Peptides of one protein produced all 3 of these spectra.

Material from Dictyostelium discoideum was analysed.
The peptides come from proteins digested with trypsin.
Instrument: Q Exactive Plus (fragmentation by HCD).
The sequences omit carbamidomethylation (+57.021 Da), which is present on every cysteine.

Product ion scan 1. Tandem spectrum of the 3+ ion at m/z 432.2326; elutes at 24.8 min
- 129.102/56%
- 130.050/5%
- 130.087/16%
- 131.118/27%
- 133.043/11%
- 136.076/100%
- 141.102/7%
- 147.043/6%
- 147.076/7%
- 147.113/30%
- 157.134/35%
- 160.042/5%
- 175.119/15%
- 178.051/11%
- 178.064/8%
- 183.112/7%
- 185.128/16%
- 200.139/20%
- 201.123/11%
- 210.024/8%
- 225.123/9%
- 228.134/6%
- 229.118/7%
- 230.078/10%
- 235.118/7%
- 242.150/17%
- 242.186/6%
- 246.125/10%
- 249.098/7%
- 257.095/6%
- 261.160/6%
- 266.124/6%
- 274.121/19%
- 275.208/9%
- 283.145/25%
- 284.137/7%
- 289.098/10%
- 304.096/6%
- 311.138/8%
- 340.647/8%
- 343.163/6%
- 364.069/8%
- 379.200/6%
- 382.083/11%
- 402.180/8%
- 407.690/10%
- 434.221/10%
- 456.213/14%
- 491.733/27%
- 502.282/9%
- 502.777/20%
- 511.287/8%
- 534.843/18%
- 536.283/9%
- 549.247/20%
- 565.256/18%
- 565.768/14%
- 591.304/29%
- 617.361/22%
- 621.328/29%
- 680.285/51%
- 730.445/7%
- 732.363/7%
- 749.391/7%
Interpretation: LCQYIDNLKK
Probability: 0.99
Peak annotations: 129.102: y_1-H2O; 130.087: y_1-NH3; 133.043: imm. C(cam); 136.076: imm. Y; 147.113: y_1; 246.125: a_2; 274.121: b_2; 275.208: y_2; 343.163: int IDN; 402.180: b_3; 502.282: y_8-H2O^2; 502.777: y_8-NH3^2; 511.287: y_8^2; 591.304: y_9^2; 617.361: y_5; 730.445: y_6

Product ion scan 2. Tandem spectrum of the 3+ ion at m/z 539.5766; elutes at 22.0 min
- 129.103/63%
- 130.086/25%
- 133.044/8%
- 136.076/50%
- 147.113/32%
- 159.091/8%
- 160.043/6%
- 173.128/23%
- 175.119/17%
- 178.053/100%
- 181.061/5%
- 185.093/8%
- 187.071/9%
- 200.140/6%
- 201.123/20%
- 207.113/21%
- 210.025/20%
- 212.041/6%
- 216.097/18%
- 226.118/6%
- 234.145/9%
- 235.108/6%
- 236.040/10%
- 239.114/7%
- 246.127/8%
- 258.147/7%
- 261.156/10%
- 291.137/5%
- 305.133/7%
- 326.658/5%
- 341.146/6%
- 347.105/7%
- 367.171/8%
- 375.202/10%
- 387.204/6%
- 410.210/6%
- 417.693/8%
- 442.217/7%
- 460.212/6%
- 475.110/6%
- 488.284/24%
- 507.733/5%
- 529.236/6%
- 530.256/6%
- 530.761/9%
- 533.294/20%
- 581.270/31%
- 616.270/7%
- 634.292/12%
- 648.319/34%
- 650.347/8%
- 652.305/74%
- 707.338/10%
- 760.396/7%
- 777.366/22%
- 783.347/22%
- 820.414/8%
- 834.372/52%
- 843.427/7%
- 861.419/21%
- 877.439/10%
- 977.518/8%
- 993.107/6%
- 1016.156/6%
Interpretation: HTQVDAMGECLNNK
Probability: 0.99
Peak annotations: 129.103: y_1-H2O; 130.086: y_1-NH3; 133.044: imm. C(cam); 147.113: y_1; 239.114: b_2; 261.156: y_2; 291.137: b_5^2; 326.658: b_6^2; 347.105: int GEC; 367.171: b_3; 375.202: y_3; 417.693: y_7^2; 460.212: y_12^3; 488.284: y_4; 581.270: b_5; 634.292: b_6-H2O; 648.319: y_5; 652.305: b_6; 777.366: y_6; 783.347: b_7; 834.372: y_7

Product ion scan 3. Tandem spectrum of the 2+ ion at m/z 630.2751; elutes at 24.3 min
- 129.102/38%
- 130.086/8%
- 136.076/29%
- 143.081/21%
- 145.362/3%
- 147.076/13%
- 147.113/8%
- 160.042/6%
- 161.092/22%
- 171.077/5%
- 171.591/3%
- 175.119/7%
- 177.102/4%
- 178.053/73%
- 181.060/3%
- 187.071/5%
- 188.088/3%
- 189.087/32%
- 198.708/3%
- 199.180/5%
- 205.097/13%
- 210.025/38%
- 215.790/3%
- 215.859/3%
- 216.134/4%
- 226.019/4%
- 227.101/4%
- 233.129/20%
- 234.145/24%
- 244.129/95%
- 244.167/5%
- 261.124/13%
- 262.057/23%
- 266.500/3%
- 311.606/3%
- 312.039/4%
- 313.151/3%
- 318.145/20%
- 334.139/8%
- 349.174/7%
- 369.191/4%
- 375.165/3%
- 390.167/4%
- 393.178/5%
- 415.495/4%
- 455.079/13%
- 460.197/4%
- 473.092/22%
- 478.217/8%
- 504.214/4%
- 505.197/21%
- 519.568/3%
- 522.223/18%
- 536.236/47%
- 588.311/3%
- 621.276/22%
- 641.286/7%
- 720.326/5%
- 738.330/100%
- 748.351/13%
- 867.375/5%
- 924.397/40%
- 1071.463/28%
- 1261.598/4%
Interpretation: STFGEPYEDSK
Probability: 0.99
Peak annotations: 129.102: y_1-H2O; 130.086: y_1-NH3; 136.076: imm. Y; 147.113: y_1; 161.092: a_2; 171.077: b_2-H2O; 177.102: int FG-CO; 187.071: int GE; 189.087: b_2; 205.097: int FG; 216.134: y_2-H2O; 227.101: int EP; 233.129: int PY-CO; 234.145: y_2; 261.124: int PY; 318.145: b_3-H2O; 334.139: int FGE; 349.174: y_3; 375.165: b_4-H2O; 390.167: int EPY; 393.178: b_4; 460.197: y_4-H2O; 478.217: y_4; 504.214: b_5-H2O; 505.197: int PYED; 522.223: b_5; 536.236: y_9^2; 621.276: p-H2O^2; 641.286: y_5; 720.326: y_6-H2O; 738.330: y_6; 867.375: y_7; 924.397: y_8; 1071.463: y_9

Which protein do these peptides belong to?
Fucosyltransferase (fut10, Q54L56).

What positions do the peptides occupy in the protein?
HTQVDAMGECLNNK (201-214), LCQYIDNLKK (346-355), STFGEPYEDSK (365-375).

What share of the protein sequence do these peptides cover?
In residues: 35 of 665, or 5%.